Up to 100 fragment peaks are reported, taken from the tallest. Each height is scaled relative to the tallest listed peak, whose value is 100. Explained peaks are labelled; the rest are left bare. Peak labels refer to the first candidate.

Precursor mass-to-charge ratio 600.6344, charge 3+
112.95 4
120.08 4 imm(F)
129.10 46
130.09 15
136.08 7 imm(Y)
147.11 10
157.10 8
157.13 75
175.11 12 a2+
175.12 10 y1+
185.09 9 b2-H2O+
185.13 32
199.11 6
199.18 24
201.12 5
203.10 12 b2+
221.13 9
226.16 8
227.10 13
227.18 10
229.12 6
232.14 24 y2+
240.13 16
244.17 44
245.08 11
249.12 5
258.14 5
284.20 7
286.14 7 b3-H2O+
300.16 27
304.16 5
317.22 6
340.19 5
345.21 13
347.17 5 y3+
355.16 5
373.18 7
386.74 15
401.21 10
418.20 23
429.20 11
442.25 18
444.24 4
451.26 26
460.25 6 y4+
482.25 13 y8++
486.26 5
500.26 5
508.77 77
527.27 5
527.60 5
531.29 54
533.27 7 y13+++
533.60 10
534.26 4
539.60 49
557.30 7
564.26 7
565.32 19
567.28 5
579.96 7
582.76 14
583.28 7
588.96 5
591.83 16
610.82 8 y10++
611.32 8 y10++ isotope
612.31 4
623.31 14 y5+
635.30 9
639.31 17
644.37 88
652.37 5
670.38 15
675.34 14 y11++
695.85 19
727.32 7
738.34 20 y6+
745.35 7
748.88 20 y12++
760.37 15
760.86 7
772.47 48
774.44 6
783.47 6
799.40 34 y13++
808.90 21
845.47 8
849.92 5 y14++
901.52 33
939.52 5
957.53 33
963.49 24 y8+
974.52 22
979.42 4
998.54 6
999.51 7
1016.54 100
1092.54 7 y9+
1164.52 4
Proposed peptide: TTTFEKEPKDYIDGR [very high, 99%]
PTMs: none
Precursor error: +4.2 ppm
Share of listed intensity explained: 17%
Cleavages seen: 13 of 14
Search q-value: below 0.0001
Source protein: WbqC-like family protein (Celly_0252, F0RH49)
Position in protein: 139-153
Taxon: Cellulophaga lytica
Order taken from the database: P8-K9
Further peaks fit a co-eluting peptide: LIEANTTIPTK/2 at m/z 600.85, with y1+ (147.11), b2+ (227.18), y3+ (345.21), y7+ (774.44), y8+ (845.47), y9+ (974.52)

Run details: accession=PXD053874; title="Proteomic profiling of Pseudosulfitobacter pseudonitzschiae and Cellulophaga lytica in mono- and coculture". The study covers Cellulophaga lytica and Pseudosulfitobacter pseudonitzschiae. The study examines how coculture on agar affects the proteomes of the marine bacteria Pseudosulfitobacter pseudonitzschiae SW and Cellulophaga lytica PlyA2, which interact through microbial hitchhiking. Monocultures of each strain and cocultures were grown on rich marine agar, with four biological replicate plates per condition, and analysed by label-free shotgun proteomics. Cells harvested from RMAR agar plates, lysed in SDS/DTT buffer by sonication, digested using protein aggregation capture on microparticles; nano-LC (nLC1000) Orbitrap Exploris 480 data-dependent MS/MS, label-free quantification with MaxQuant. Sample details: material: cells from agar colonies; medium: RMAR agar (1.2% agar). Protease for the digest: trypsin. The peptide ions were fragmented by HCD; the mass spectrometer was Orbitrap Exploris 480.